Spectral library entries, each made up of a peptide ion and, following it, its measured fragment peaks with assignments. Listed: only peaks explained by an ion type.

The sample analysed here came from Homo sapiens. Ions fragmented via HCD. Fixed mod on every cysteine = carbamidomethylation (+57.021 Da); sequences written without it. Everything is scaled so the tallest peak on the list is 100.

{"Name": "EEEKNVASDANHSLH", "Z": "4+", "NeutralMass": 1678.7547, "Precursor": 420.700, "Mz": [110.0725, 131.0821, 156.0780, 159.0777, 175.0725, 203.0679, 231.0991, 240.1363, 241.0837, 258.1459, 269.1627, 274.1056, 304.1532, 331.1595, 338.1829, 339.6720, 356.1961, 370.1281, 397.1866, 410.1814, 431.6972, 440.7021, 467.2177, 476.2209, 493.2562, 498.2237, 607.3018, 612.2650, 678.3369, 793.3599, 880.3954, 951.4427], "I": [42, 5, 78, 6, 4, 15, 4, 24, 12, 5, 4, 5, 5, 11, 4, 26, 15, 4, 23, 4, 16, 100, 7, 50, 18, 29, 14, 38, 13, 7, 4, 5], "annotation": ["immonium H", "int AS-CO", "y1", "int AS", "int SD-CO", "int SD", "a2", "int EK-H2O", "b2-H2O", "int EK", "y2", "int ASD", "y5++", "y6-NH3++", "y3-H2O", "y6++", "y3", "b3-H2O", "y7++", "int ANHS", "y8-H2O++", "y8++", "y9-H2O++", "y9++", "y4", "b4-H2O", "y5", "b5-H2O", "y6", "y7", "y8", "y9"]}
Chance of being right: 99%

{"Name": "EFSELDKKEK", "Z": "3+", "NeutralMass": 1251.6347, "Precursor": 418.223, "Mz": [120.0820, 129.1035, 130.0875, 147.1141, 189.0886, 199.0730, 217.0836, 229.1202, 244.1312, 249.1251, 258.1456, 258.1659, 259.1097, 266.6784, 276.1576, 324.1927, 330.1688, 346.1425, 371.7296, 375.2071, 380.7349, 386.2431, 404.2536, 412.2185, 436.2514, 445.1967, 445.2574, 479.7680, 488.7732, 501.2709, 514.3394, 532.3500, 562.3080, 629.3669, 647.3774, 742.4521, 760.4623], "I": [68, 36, 10, 13, 25, 7, 33, 4, 6, 11, 5, 8, 13, 14, 8, 8, 3, 9, 13, 5, 33, 5, 14, 8, 32, 4, 14, 30, 100, 4, 4, 14, 7, 5, 21, 4, 23], "annotation": ["immonium F", "y1-H2O", "y1-NH3", "y1", "int SE-CO", "int SE-H2O", "int SE", "int LD", "int DK", "a2", "y2-H2O", "y4-NH3++", "b2-H2O", "y4++", "y2", "y5++", "int SEL", "b3-H2O", "y6-H2O++", "y9+++", "y6++", "y3-H2O", "y3", "precursor-H2O+++", "y7-H2O++", "int SELD", "y7++", "y8-H2O++", "y8++", "int DKKE", "y4-H2O", "y4", "y9++", "y5-H2O", "y5", "y6-H2O", "y6"]}
Chance of being right: 99%

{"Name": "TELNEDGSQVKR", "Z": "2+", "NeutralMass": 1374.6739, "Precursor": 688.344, "Mz": [175.1190, 203.1024, 228.1345, 231.0977, 244.0932, 303.2138, 326.1688, 344.1813, 402.2830, 458.2214, 516.7584, 573.2981, 617.3688, 637.8199, 674.3959, 679.3320, 679.8333, 789.4185, 900.4520, 918.4620, 1015.4827, 1032.5045, 1128.5612, 1145.5867], "I": [24, 53, 7, 100, 4, 9, 5, 21, 7, 5, 34, 91, 7, 10, 70, 7, 19, 67, 7, 46, 20, 81, 7, 45], "annotation": ["y1", "a2", "int LN", "b2", "int NE", "y2", "b3-H2O", "b3", "y3", "b4", "y9++", "y10++", "y5", "y11++", "y6", "precursor-H2O++", "precursor-NH3++", "y7", "y8-H2O", "y8", "y9-NH3", "y9", "y10-NH3", "y10"]}
Chance of being right: 99%